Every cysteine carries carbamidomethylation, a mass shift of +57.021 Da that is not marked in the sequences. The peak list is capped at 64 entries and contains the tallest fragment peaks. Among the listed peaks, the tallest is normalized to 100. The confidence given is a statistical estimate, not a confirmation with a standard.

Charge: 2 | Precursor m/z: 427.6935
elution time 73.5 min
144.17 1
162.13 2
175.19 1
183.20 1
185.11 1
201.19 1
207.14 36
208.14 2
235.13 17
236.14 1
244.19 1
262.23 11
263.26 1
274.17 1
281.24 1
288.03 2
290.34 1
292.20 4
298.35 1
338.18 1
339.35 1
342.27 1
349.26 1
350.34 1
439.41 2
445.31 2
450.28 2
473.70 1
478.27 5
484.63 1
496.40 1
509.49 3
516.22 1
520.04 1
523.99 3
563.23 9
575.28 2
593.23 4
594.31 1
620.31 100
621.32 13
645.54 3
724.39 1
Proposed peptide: SFGWDSR (confidence 99%)
Elemental formula: C38H51N11O12; Intensity explained: 82%; Bond coverage: 4 of 6; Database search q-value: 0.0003; Order not fixed by the main ion series: S1-F2, S6-R7
Annotation: 207.14 = a2, 235.13 = b2, 262.23 = y2, 292.20 = b3, 450.28 = a4, 478.27 = b4, 563.23 = y4, 575.28 = b5-H2O, 593.23 = b5, 594.31 = b5 M+1, 620.31 = y5, 621.32 = y5 M+1

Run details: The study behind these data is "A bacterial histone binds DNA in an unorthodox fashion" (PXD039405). Digestion: trypsin. Fragmentation | CID. Fragment m/z values are accurate only to about 0.5.